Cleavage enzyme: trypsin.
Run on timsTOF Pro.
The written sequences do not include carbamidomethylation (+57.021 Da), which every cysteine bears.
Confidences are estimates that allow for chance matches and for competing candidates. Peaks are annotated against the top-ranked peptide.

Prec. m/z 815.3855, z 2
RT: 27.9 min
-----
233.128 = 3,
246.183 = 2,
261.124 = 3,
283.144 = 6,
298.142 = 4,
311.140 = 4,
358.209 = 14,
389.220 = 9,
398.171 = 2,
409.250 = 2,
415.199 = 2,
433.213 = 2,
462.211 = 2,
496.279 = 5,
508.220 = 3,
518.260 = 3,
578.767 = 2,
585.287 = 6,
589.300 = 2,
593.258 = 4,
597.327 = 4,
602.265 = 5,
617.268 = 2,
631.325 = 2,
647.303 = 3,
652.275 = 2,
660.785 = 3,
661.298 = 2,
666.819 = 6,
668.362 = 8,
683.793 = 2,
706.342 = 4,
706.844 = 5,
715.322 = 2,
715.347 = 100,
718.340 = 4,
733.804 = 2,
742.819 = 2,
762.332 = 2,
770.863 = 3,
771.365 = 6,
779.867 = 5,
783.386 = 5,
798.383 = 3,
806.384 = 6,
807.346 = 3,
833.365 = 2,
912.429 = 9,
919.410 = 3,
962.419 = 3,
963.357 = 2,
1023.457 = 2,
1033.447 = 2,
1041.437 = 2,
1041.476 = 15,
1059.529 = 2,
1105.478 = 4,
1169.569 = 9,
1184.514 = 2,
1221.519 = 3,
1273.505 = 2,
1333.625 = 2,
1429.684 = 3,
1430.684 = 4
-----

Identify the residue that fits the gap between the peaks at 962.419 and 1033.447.
They sit 71.028 apart, and that matches alanine (A) (residue mass 71.037).

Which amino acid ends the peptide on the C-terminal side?
K (lysine).

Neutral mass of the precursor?
That works out to 1628.756 Da: (m/z − 1.00728) × 2.

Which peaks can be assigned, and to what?
* 233.128 = int. PY-28
* 246.183 = y2
* 261.124 = int. PY
* 298.142 = b3
* 389.220 = int. PYK
* 409.250 = y3
* 496.279 = y4
* 508.220 = b9-18(2+)
* 518.260 = int. EPYK
* 585.287 = y10(2+)
* 589.300 = b5
* 597.327 = y5
* 602.265 = b11-18(2+)
* 647.303 = int. PYKEE
* 666.819 = y11(2+)
* 668.362 = y6
* 683.793 = b12-18(2+)
* 706.342 = y12-18(2+)
* 706.844 = y12-18(2+)+i
* 715.347 = y12(2+)
* 718.340 = b6
* 762.332 = int. PYKEED
* 770.863 = y13-18(2+)
* 771.365 = y13-18(2+)+i
* 779.867 = y13(2+)
* 783.386 = y7
* 806.384 = parent-18(2+)
* 912.429 = y8
* 962.419 = b8
* 1023.457 = y9-18
* 1033.447 = b9
* 1041.476 = y9
* 1169.569 = y10
* 1221.519 = b11
* 1429.684 = y12
* 1430.684 = y12+i

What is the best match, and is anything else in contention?
AEPYKEEDATSYVK
Confidence: secure
Alternative assignments: none

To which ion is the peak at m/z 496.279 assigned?
The signal at m/z 496.279 is annotated y4: the last 4 residues (SYVK), charge 1+.

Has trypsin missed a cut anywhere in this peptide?
Cleavage did not occur after K5; the total is 1.

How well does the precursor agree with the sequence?
From the calculated m/z, 815.3858, an error of -0.3 ppm follows.

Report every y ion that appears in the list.
y2, y3, y4, y5, y6, y7, y8, y9, y10, y11, y12 and y13.